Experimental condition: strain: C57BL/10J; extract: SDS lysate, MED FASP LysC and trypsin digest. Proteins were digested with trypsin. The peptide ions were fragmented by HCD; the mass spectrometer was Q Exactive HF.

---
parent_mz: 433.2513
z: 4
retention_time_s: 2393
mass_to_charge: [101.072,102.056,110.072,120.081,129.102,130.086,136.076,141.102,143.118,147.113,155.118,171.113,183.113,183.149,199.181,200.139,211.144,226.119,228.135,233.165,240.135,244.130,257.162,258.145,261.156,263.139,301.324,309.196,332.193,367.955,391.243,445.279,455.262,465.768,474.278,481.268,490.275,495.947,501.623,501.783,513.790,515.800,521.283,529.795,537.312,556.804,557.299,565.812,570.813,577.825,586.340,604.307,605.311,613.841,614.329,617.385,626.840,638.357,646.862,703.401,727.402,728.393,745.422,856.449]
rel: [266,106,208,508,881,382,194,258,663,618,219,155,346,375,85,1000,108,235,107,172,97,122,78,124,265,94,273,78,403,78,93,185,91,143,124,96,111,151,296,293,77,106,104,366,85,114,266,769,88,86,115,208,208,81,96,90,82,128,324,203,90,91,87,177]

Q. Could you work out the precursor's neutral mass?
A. 1728.976 Da, from (m/z − 1.00728) × 4.

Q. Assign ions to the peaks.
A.
147.113  y1 +K
261.156  y2 +N
332.193  y3 +A
445.279  y4 +L
646.862  y11^2+
703.401  y12^2+ +I
501.623  y13^3+ +P
228.135  b2 +NL
129.102  y1-H2O
130.086  y1-NH3
244.130  y2-NH3
570.813  b10-NH3^2+
200.139  a2
617.385  internal PILRH
101.072  immonium Q
110.072  immonium H

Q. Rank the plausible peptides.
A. NLPILRHQGQQLANK
Estimated confidence: near certain, 99%

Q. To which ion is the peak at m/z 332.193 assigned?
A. m/z 332.193 is labelled y3, which refers to the last 3 residues (ANK), charge 1+.

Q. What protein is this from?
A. Rho GTPase-activating protein 5 (Arhgap5, P97393), residues 710 to 724.

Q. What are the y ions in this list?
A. y1, y2, y3, y4, y11, y12 and y13.

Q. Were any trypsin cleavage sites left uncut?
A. n = 1; after R6.